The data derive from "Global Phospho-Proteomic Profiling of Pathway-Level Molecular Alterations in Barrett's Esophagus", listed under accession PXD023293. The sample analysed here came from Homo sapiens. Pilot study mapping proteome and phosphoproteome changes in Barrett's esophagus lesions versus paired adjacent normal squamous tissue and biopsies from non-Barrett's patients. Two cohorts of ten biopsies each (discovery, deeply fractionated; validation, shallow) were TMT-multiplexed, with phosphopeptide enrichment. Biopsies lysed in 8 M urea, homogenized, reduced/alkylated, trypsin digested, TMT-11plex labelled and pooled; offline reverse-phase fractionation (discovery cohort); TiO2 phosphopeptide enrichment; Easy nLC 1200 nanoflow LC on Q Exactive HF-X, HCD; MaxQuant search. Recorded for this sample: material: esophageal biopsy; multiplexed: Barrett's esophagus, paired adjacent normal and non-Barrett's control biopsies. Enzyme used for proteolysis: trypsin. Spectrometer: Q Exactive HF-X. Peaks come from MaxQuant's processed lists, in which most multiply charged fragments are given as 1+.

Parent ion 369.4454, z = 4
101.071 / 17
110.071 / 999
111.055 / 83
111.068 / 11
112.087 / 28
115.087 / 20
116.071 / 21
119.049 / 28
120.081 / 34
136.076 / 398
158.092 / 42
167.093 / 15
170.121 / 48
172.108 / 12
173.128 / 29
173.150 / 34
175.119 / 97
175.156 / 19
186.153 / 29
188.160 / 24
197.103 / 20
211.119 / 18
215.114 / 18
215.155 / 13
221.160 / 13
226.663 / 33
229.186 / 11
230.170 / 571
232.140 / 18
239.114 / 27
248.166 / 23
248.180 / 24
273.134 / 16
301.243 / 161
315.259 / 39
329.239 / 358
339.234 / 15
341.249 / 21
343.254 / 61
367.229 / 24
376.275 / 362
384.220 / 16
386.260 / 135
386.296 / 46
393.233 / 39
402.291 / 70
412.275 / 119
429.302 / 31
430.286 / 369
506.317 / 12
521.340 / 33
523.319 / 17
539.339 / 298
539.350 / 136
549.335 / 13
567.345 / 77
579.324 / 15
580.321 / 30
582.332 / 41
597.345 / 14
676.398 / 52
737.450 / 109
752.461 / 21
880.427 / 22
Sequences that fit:
1) [TMT6plex]-HIDGREESFR, 90%
Modifications: a TMT 6/10/11-plex tag on the N-terminus | Chemical formula: C60[13C]4H100N19[15N]O20 | Bonds covered: 3 of 9 | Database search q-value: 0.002 | From protein: Branched-chain alpha-ketoacid dehydrogenase kinase (BCKDK, O14874) | Observed mass: 1473.752 Da
Labelled peaks: H immonium (110.071), intact tag (230.170), y1 (175.119), a3 (567.345), y1-NH3 (158.092), F immonium (120.081), R-NH3 immonium (112.087), b1 (367.229), y7 (880.427), a1 (339.234)